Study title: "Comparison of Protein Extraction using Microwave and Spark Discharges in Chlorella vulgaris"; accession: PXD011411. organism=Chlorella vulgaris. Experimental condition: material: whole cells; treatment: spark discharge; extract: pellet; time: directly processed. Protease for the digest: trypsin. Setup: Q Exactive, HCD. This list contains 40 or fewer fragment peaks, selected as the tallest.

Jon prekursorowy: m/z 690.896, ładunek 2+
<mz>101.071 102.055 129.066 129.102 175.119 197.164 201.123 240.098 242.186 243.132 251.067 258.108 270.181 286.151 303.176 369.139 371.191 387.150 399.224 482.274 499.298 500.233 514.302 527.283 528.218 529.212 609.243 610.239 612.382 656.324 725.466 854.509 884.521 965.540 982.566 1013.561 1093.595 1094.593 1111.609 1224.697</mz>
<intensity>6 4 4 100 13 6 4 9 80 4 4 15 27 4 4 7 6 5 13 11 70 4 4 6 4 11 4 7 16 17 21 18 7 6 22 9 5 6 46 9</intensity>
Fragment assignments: 175.12 y1 +R, 303.18 y2 +Q, 499.30 y4 +PV, 612.38 y5 +I, 725.47 y6 +L, 854.51 y7 +E, 982.57 y8 +Q, 1111.61 y9 +E, 1224.70 y10 +L, 270.18 b2 +[Carbamidomethyl]-VL, 399.22 b3 +E, 527.28 b4 +Q, 656.32 b5 +E, 286.15 y2-NH3, 482.27 y4-NH3, 965.54 y8-NH3, 1093.60 y9-H2O, 129.10 a1, 242.19 a2, 240.10 internal-EQ-H2O, 243.13 internal-LE, 258.11 internal-EQ, 369.14 internal-EQE-H2O, 371.19 internal-LEQ, 387.15 internal-EQE, 500.23 internal-LEQE, 101.07 Imm-Q, 102.06 Imm-E, 1094.59 y9-H2O iso1
Possible identities:
1. [Carbamidomethyl]-VLEQELIPVQR (confidence 85%)
2. something else (confidence 15%)
Calculated mass: 1379.7773 Da; Matched intensity: 90%; Cleavages seen: 9 of 10; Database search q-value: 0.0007; Order not fixed by the main ion series: P8-V9